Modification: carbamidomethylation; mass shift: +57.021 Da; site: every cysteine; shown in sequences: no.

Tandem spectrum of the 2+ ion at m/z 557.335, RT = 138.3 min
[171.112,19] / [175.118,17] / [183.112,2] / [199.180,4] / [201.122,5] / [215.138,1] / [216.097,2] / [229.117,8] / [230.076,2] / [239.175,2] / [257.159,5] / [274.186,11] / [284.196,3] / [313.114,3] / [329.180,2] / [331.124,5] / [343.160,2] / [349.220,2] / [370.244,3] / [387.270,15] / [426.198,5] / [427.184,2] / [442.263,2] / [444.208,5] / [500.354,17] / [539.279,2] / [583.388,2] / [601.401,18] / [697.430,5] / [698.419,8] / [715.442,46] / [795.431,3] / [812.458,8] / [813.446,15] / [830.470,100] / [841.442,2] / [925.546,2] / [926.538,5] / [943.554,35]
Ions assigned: 175.118 y1 +R, 274.186 y2 +V, 387.270 y3 +L, 500.354 y4 +I, 715.442 y6 +TN, 830.470 y7 +D, 943.554 y8 +L, 171.112 b2 +IG, 284.196 b3 +L, 257.159 y2-NH3, 370.244 y3-NH3, 697.430 y6-H2O, 698.419 y6-NH3, 349.220 y6-H2O 2+, 812.458 y7-H2O, 813.446 y7-NH3, 925.546 y8-H2O, 201.122 int. LD-CO, 216.097 int. TN, 229.117 int. LD, 313.114 int. DTN-H2O, 329.180 int. TNI, 331.124 int. DTN, 442.263 int. TNIL, 444.208 int. LDTN
Candidates, best first: {"IGLDTNILVR": "good, 95%"}
Modified residues: none; Chemical formula: C49H88N14O15; Monoisotopic mass: 1112.6554 Da; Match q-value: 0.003; Measured neutral mass: 1112.655 Da; Stretches of unproven order: I1-G2, T5-N6

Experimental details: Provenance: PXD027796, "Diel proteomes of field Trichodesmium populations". The sample: organism: Trichodesmium; material: colonies of mixed morphology; setting: open ocean surface, subtropical Atlantic; extract: SDS protein extract, tryptic digest. Proteolysis was carried out with trypsin. Spectra were acquired on Q Exactive HF.